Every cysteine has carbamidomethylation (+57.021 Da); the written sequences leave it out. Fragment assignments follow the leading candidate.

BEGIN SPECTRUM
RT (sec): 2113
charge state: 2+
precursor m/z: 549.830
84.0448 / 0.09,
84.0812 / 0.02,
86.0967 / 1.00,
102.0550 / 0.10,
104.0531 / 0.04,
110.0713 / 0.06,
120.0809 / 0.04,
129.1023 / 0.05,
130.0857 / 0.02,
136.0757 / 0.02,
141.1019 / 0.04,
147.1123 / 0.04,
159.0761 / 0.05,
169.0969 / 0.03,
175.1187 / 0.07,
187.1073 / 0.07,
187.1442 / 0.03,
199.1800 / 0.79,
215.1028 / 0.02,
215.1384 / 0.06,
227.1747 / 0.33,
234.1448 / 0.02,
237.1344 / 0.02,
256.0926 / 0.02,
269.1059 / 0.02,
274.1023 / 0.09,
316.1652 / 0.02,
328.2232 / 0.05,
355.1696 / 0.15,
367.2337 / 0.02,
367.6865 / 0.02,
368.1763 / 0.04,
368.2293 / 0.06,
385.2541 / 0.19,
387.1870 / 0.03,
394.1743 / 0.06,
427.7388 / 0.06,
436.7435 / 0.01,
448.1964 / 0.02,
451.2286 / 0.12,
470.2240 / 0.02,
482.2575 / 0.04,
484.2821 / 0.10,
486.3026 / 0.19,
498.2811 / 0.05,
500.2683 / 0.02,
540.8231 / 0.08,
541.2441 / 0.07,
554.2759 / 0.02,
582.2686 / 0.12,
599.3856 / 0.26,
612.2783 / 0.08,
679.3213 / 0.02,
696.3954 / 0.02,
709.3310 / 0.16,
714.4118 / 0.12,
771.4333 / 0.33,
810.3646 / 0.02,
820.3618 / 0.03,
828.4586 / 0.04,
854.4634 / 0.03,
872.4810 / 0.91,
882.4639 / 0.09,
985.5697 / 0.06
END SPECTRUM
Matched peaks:
m/z 175.1187: y(1)
m/z 385.2541: y(3)
m/z 486.3026: y(4)
m/z 599.3856: y(5)
m/z 771.4333: y(7)
m/z 872.4810: y(8)
m/z 436.7435: y(8)^2
m/z 985.5697: y(9)
m/z 227.1747: b(2)
m/z 328.2232: b(3)
m/z 500.2683: b(5)
m/z 368.2293: y(3)-NH3
m/z 854.4634: y(8)-H2O
m/z 427.7388: y(8)-H2O^2
m/z 484.2821: y(9)-H2O^2
m/z 367.2337: b(4)-H2O
m/z 482.2575: b(5)-H2O
m/z 696.3954: b(7)-H2O
m/z 199.1800: a(2)
m/z 540.8231: p-H2O^2
m/z 159.0761: int. TG
m/z 187.1442: int. LT-CO
m/z 215.1384: int. LT
m/z 256.0926: int. TGD-H2O
m/z 274.1023: int. TGD
m/z 387.1870: int. LTGD
m/z 86.0967: imm(L/I)
Best candidate: LLTGDLTPLR, 0.99
PTMs: none; Molecular formula: C49H87N13O15; Theoretical neutral mass: 1097.6445 Da; Intensity explained: 71%; Source protein: ATP-binding cassette sub-family F member 1 (NEZAVI_LOCUS10041, A0A9P0MQE3); Organism: Nezara viridula
Apparently also in the isolation window: DVVHMPMEPAFCSK, 3+, precursor 549.92. Ions: y(1) 147.1123, b(2) 215.1028, y(2) 234.1448, y(3) 394.1743, b(4) 451.2286, y(4) 541.2441, b(5) 582.2686, y(5) 612.2783, b(6) 679.3213, y(6) 709.3310, b(7) 810.3646

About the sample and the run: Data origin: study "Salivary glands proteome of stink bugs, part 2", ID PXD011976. Species of origin: Nezara viridula. Experimental condition: material: salivary glands; sex and stage: mature female; extract: soluble protein extract, trypsin digest. Digestion: trypsin. Measurements were performed with Q Exactive Plus as the instrument.